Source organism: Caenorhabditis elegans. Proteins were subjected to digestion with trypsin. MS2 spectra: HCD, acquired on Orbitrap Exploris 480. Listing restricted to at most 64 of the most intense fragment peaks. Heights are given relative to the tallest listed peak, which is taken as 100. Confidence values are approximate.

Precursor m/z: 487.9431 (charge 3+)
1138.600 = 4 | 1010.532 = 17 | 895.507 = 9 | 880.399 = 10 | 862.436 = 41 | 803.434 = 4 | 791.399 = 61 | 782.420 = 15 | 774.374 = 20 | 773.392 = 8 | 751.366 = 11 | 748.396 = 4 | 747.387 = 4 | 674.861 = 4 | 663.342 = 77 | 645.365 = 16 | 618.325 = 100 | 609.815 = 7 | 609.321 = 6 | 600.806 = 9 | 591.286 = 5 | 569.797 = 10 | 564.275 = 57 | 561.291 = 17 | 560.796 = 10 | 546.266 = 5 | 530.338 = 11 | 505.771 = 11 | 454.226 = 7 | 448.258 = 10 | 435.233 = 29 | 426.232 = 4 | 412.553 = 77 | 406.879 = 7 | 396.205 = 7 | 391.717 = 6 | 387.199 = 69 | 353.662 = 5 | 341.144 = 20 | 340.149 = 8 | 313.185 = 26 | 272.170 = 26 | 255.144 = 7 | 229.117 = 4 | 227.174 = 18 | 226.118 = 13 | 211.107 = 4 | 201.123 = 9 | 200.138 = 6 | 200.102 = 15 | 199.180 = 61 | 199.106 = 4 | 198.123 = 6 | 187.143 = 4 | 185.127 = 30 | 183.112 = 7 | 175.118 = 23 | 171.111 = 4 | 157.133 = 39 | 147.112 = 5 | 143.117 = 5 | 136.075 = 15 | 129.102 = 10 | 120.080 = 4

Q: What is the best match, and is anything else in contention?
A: ILPQDLHDNLKR - 99%

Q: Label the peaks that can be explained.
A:
175.118: y1
199.180: a2
200.138: y3-NH3²⁺
227.174: b2
341.144: PQD internal
391.717: y6²⁺
412.553: y10³⁺
448.258: y7²⁺
454.226: LPQD internal
505.771: y8²⁺
530.338: y4
560.796: y9-H2O²⁺
561.291: y9-NH3²⁺
569.797: y9²⁺
591.286: PQDLH internal
609.321: y10-H2O²⁺
609.815: y10-NH3²⁺
618.325: y10²⁺
645.365: y5
674.861: y11²⁺
782.420: y6
895.507: y7
1010.532: y8
1138.600: y9